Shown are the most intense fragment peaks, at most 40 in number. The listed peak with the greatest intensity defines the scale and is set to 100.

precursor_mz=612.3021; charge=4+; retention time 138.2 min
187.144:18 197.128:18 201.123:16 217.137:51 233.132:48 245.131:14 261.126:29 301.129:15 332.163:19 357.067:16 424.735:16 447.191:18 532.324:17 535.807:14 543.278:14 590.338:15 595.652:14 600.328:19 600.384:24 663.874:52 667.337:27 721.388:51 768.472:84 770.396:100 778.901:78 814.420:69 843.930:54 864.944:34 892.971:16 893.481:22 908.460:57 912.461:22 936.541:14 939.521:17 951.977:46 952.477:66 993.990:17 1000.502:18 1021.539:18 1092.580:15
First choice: M[Oxidation]LADPSSTADDFSRPGHIFPLR
Chance of being right: 0.99
Calculated monoisotopic mass: 2445.1747 Da
Error: +1.9 ppm
Matched intensity: 54%
Cleavages seen: 13 of 21
Protein: Riboflavin biosynthesis protein RibBA (ribBA, Q8KC35)
Order not fixed by the main ion series: M1-L2, S13-R14, P15-I18, F19-R22
Assignments:
187.144 18 n/a
197.128 18 b2-64
201.123 16 n/a
217.137 51 n/a
233.132 48 a2
245.131 14 n/a
261.126 29 b2
301.129 15 n/a
332.163 19 b3
357.067 16 n/a
424.735 16 n/a
447.191 18 b4
532.324 17 y4
535.807 14 n/a
543.278 14 y14^3
590.338 15 y10^2
595.652 14 n/a
600.328 19 n/a
600.384 24 n/a
663.874 52 y11^2
667.337 27 y18^3
721.388 51 y12^2
768.472 84 n/a
770.396 100 n/a
778.901 78 y13^2
814.420 69 y14^2
843.930 54 n/a
864.944 34 y15^2
892.971 16 n/a
893.481 22 n/a
908.460 57 y16^2
912.461 22 n/a
936.541 14 y8
939.521 17 n/a
951.977 46 y17^2
952.477 66 y17^2 iso1
993.990 17 n/a
1000.502 18 y18^2
1021.539 18 n/a
1092.580 15 n/a

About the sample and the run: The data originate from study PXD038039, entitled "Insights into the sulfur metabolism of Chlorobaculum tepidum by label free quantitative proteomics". The sample was sourced from Chlorobaculum tepidum TLS. The sample: material: whole cell lysate; time: 40 hours post incubation. Proteolytic enzyme: trypsin. The method of fragmentation was HCD.